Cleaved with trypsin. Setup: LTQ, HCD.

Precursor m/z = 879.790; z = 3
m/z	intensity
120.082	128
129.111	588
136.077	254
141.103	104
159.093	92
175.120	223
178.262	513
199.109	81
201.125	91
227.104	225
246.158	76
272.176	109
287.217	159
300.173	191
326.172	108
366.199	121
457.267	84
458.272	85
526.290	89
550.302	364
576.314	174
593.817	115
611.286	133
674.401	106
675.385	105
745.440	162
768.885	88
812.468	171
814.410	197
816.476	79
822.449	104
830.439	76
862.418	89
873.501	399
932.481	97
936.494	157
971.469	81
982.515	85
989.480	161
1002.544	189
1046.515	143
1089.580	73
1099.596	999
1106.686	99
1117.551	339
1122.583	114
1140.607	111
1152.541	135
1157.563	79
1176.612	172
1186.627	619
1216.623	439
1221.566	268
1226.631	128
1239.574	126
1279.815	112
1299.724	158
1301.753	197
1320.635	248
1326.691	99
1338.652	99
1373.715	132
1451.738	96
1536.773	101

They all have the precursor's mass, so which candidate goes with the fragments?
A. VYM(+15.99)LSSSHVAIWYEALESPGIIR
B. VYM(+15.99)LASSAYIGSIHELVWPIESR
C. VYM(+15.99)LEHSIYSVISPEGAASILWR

The answer is VYM(+15.99)LEHSIYSVISPEGAASILWR, option C. b and y ions matched: 1 for A, 1 for B and 16 for C.

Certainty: secure, 98%
Fragment assignments:
mz,ion
1099.60,y10
1186.63,y11
873.50,y8
550.30,y10(2+)
1221.57,b10-18
136.08,immonium Y
1320.64,b11-18
227.10,internal PE
175.12,y1
1002.54,y9
745.44,y6
989.48,b8
1299.72,y12
1152.54,b9
611.29,b10-18(2+)
1239.57,b10
593.82,y11(2+)
674.40,y5
1338.65,b11
1451.74,b12
159.09,immonium W
201.13,internal SI
199.11,internal PE-28
971.47,b8-18
816.48,y7
Probably mixed in: IWLFQFNGSPAQQWNFVSLSNR [z=3] - b2 300.17, y5 576.31, y6 675.39, y7 822.45, y8 936.49